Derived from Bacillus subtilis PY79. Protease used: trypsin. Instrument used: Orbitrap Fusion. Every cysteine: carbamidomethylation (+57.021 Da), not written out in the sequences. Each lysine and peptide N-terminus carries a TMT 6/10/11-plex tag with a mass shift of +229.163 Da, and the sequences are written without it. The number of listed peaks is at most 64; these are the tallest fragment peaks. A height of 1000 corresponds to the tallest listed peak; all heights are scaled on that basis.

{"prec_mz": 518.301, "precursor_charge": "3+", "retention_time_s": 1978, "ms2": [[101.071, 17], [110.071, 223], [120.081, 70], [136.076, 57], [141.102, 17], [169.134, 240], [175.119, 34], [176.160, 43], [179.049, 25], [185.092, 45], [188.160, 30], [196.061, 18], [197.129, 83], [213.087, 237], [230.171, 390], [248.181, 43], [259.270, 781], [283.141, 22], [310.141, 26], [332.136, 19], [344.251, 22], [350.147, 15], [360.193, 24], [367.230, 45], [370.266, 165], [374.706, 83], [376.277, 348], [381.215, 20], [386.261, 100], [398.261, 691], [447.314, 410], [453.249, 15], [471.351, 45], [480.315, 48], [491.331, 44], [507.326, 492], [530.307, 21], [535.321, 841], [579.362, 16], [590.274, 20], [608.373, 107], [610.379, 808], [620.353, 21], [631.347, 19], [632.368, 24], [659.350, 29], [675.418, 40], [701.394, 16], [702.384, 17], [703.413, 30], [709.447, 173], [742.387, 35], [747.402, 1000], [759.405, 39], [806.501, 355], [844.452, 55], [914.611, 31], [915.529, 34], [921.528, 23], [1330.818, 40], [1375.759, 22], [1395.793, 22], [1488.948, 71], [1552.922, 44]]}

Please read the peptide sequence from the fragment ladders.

Precursor record: m/z 518.301 | charge 3+ | neutral mass 1551.881 Da.

With water plus a proton (19.018) as the starting point, the y ladder from the C-terminus reads:
y1 376.277: +357.259 = K(+229.16)
y2 447.314: +71.037 = A
y3 610.379: +163.065 = Y
y4 709.447: +99.068 = V
y5 806.501: +97.054 = P
y6 921.528: +115.027 = D
The whole peptide (MH+) lies 631.36 above the last y ion, matching unidentified residues

b series | from N-terminus | start H+ (1.007):
b2 398.261: +397.254 = maybe A + P, after taking off the terminal +229.16; order not shown
b3 535.321: +137.060 = H
b4 632.368: +97.047 = P
b5 747.402: +115.034 = D
b6 844.452: +97.050 = P

That gives (397.254 Da)HPDPVYAK; these steps do not settle the rest.

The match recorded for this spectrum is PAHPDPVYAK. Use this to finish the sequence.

397.254: [TMT6plex]-PA, 397.253 by calculation
Its calculated mass is 1551.882 Da, and the precursor gives 1551.881.

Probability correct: 99%
Identified fragments: 376.277 [y1], 447.314 [y2], 610.379 [y3], 709.447 [y4], 806.501 [y5], 921.528 [y6], 398.261 [b2], 535.321 [b3], 632.368 [b4], 747.402 [b5], 844.452 [b6], 370.266 [a2], 507.326 [a3], 169.134 [int PV-CO], 185.092 [int PD-CO], 197.129 [int PV], 213.087 [int PD], 310.141 [int PDP], 350.147 [int HPD], 360.193 [int PVY], 110.071 [imm(H)], 136.076 [imm(Y)], 230.171 [tag ion]